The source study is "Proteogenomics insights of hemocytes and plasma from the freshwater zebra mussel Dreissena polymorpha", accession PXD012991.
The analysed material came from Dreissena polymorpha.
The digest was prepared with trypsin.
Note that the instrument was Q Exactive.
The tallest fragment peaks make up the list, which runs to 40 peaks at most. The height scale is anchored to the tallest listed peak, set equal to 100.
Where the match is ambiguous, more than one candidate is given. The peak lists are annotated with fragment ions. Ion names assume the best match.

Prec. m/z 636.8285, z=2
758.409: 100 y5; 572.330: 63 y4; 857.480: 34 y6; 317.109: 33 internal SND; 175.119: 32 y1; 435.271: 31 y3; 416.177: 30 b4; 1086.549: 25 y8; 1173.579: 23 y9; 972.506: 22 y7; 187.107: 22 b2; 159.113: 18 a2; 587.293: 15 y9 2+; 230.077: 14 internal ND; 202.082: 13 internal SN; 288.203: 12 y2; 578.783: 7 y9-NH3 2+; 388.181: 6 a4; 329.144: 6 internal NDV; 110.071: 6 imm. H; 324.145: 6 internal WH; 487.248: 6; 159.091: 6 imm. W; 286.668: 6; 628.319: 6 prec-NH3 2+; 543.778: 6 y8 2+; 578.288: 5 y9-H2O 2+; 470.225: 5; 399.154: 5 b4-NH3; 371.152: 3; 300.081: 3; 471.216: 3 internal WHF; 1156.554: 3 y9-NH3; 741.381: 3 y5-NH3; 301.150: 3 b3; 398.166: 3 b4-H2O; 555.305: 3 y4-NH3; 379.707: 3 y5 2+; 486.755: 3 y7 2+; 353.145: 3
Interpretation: VSNDVWHFLR
Est. probability: 0.99
PTMs: none | Chemical formula: C59H85N17O15 | Precursor mass error: +1.1 ppm | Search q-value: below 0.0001 | Observed mass: 1271.642 Da